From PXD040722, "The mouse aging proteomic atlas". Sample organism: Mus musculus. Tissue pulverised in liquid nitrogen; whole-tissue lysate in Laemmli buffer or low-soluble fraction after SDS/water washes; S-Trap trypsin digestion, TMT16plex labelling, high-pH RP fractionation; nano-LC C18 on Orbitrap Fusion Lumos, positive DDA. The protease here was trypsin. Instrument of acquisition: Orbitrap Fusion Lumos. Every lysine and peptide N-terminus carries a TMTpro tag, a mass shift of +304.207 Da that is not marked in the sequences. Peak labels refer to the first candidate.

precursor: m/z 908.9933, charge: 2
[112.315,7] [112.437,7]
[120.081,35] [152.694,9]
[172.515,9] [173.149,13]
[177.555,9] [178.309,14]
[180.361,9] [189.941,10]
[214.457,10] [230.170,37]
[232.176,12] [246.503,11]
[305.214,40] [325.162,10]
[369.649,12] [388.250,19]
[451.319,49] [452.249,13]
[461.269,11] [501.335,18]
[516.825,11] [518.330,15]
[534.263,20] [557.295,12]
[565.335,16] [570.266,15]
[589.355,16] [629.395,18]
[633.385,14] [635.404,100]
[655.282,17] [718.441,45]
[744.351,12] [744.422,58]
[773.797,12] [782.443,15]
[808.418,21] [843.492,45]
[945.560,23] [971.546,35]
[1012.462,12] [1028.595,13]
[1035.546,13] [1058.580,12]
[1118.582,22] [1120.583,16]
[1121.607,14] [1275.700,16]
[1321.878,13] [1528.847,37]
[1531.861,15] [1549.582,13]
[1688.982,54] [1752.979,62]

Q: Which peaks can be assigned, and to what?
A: 451.319 -> y1 +K, 635.404 -> y3 +PS, 782.443 -> y4 +M(ox), 452.249 -> b1 +M(ox), 565.335 -> b2 +L, 808.418 -> b4 +QD, 1035.546 -> b6 +VQ, 718.441 -> y4-CH4SO, 501.335 -> b2-CH4SO, 629.395 -> b3-CH4SO, 744.422 -> b4-CH4SO, 843.492 -> b5-CH4SO, 971.546 -> b6-CH4SO, 1118.582 -> b7-CH4SO, 305.214 -> whole tag

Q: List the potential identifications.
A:
* M(ox)LQDVQM(ox)PSK | 0.99

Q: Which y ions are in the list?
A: y1, y3 and y4.

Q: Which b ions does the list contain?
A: b1, b2, b4 and b6.

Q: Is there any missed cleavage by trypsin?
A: Zero.